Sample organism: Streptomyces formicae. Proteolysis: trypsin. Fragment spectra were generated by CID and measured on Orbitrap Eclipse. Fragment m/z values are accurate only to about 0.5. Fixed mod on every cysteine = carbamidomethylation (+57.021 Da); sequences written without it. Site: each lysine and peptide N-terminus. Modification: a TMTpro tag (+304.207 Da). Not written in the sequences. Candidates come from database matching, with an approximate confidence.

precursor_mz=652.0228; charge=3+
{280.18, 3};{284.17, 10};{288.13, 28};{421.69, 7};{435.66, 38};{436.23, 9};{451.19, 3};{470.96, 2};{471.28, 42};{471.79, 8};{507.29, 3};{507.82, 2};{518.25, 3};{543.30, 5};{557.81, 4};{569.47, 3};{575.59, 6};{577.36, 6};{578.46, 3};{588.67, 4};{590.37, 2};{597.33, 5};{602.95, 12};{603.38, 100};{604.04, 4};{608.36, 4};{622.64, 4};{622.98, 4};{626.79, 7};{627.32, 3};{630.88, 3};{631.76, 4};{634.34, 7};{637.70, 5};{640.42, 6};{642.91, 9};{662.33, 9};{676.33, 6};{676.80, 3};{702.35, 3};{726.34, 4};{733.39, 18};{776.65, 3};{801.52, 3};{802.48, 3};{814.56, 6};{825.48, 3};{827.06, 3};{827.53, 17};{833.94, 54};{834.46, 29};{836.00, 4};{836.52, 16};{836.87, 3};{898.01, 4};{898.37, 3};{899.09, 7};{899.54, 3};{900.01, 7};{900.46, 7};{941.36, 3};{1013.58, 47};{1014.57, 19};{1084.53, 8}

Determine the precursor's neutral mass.
The m/z less the proton mass (1.00728), all multiplied by 3, is 1953.047 Da.

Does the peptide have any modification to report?
None.

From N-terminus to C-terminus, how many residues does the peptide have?
15 amino acid residues.

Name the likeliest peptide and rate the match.
EVEAHAPDVVVTDIR
Estimated probability: 99%

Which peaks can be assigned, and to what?
* 288.13 = y(2)
* 435.66 = b(5)^2
* 471.28 = b(6)^2
* 507.29 = y(9)^2
* 577.36 = b(8)^2
* 603.38 = y(5)
* 626.79 = b(9)^2
* 634.34 = a(3)
* 662.33 = b(3)
* 676.33 = b(10)^2
* 702.35 = y(6)
* 733.39 = b(4)
* 801.52 = y(7)
* 833.94 = b(13)^2
* 1013.58 = y(9)
* 1014.57 = y(9) isotope
* 1084.53 = y(10)